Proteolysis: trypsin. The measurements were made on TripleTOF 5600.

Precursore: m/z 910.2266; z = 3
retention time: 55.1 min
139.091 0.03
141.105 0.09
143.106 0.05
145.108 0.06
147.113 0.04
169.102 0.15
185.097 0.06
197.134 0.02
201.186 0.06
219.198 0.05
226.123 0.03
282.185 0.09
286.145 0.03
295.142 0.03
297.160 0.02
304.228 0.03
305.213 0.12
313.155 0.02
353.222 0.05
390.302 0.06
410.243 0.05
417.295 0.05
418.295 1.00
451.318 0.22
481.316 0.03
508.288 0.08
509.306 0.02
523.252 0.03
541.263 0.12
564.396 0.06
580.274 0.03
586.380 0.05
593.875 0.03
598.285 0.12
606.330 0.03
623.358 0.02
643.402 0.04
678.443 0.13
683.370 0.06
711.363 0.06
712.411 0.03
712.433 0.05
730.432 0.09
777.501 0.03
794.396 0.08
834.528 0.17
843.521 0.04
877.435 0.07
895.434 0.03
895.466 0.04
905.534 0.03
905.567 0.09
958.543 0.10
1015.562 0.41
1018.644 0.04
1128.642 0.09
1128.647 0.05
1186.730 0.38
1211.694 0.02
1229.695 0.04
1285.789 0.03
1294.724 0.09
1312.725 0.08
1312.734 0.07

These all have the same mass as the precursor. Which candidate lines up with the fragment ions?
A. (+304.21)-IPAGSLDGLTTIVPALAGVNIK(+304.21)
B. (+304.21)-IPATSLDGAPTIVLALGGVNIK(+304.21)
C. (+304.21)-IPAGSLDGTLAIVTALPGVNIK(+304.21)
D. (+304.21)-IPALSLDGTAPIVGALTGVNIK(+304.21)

Answer: A

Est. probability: 0.99
Identified fragments:
390.302 → a1
418.295 → b1
451.318 → y1
509.306 → PALAGV internal
564.396 → y2
586.380 → b3
593.875 → y9^2
643.402 → b4
678.443 → y3
712.433 → b5-H2O
730.432 → b5
777.501 → y4
834.528 → y5
843.521 → b6
905.567 → y6
958.543 → b7
1015.562 → b8
1018.644 → y7
1128.647 → b9
1186.730 → y9
1211.694 → b10-H2O
1229.695 → b10
1285.789 → y10
1312.734 → b11-H2O